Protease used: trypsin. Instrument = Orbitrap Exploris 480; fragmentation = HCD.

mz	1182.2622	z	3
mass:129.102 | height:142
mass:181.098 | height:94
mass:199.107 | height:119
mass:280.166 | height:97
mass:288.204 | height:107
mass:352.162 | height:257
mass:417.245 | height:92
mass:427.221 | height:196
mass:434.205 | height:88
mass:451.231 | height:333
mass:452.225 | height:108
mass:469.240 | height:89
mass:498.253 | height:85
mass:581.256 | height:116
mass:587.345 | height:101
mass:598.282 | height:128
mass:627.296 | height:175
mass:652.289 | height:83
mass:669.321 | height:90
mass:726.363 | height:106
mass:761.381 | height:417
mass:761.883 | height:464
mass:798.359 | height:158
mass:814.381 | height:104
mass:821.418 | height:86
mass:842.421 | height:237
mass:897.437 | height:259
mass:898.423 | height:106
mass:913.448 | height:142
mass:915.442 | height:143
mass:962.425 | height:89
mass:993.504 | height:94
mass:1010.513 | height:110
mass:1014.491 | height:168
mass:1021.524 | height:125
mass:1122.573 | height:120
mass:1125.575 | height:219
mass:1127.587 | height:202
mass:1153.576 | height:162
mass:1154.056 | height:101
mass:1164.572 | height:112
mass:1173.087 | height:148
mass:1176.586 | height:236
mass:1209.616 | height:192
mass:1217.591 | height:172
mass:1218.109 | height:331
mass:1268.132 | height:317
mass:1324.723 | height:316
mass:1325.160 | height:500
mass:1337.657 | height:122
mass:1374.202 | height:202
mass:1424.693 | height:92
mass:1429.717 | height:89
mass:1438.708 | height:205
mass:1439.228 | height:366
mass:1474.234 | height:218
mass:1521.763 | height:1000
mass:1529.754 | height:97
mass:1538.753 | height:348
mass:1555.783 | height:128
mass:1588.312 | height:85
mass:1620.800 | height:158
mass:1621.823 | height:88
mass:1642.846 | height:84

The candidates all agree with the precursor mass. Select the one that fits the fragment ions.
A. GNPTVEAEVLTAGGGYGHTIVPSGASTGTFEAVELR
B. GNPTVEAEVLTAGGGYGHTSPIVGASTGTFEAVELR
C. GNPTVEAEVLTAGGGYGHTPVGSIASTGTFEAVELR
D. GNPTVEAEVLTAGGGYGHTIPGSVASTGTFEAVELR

Pick A, GNPTVEAEVLTAGGGYGHTIVPSGASTGTFEAVELR. Ion matches (b and y): 25 for A, 21 for B, 20 for C and 21 for D.

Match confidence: 99%
Labelled peaks: {"y_2 +LR": 288.204, "y_3 +E": 417.245, "y_5 +AV": 587.345, "y_9": 1021.524, "y_10 +T": 1122.573, "y_11 +S": 1209.616, "y_13 +GA": 1337.657, "y_14 +S": 1424.693, "y_15 +P": 1521.763, "y_15^2": 761.381, "y_16 +V": 1620.800, "y_23^2": 1153.576, "y_25^2 +AG": 1217.591, "y_26^2 +T": 1268.132, "y_28^2 +VL": 1374.202, "y_29^2 +E": 1438.708, "y_30^2 +A": 1474.234, "y_31^2 +E": 1538.753, "y_32^2 +V": 1588.312, "b_5": 469.240, "b_6 +E": 598.282, "b_7 +A": 669.321, "b_8 +E": 798.359, "b_9 +V": 897.437, "b_10 +L": 1010.513, "y_24-18^2": 1173.087, "y_29-18^2": 1429.717, "y_31-18^2": 1529.754, "b_4-18": 352.162, "b_5-18": 451.231, "b_6-17": 581.256, "b_7-17": 652.289, "b_10-17": 993.504, "b_12-18": 1164.572, "b_33-18^2": 1555.783, "p-17^3": 1176.586, "int(PT-18)": 181.098, "int(PT)": 199.107, "int(PTVE)": 427.221, "int(PTVEA)": 498.253, "int(PTVEAE)": 627.296, "y_15^2+i": 761.883}